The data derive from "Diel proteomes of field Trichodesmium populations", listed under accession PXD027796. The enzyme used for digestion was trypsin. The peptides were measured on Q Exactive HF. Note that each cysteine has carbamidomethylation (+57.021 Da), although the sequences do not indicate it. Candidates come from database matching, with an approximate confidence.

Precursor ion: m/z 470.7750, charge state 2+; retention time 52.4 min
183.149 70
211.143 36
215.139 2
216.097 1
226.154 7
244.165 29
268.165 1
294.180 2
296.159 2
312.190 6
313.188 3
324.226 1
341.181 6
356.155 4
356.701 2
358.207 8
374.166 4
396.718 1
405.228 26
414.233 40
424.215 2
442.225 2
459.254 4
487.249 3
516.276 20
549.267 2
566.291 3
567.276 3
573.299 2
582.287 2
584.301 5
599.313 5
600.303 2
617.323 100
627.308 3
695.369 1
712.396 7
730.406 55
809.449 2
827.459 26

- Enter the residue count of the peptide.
  It has 9 residues.

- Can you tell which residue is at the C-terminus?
  The residue is lysine (K).

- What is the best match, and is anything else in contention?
  IPLTGTNPK
How sure: 99%
Next best: none close

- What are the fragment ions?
  a(2) = 183.15, b(2) = 211.14, LT internal = 215.14, TN internal = 216.10, y(2)-H2O = 226.15, y(2) = 244.17, PLT-H2O internal = 294.18, PLT internal = 312.19, b(3) = 324.23, y(3)-NH3 = 341.18, y(7)-H2O^2 = 356.70, y(3) = 358.21, TGTN internal = 374.17, y(8)-H2O^2 = 405.23, y(8)^2 = 414.23, y(4)-NH3 = 442.23, y(4) = 459.25, y(5) = 516.28, PLTGTN internal = 584.30, y(6)-H2O = 599.31, y(6)-NH3 = 600.30, y(6) = 617.32, y(7)-H2O = 712.40, y(7) = 730.41, y(8)-H2O = 809.45, y(8) = 827.46

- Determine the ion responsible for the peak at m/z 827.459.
  The peak at m/z 827.459 is the ion y(8), which here means the last 8 residues (PLTGTNPK), charge 1+.

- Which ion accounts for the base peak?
  m/z 617.323 is due to y(6), that is, the last 6 residues (TGTNPK), charge 1+.

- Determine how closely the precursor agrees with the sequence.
  Calculation gives m/z 470.7767, hence an error of -3.7 ppm.

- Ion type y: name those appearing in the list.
  y2, y3, y4, y5, y6, y7 and y8.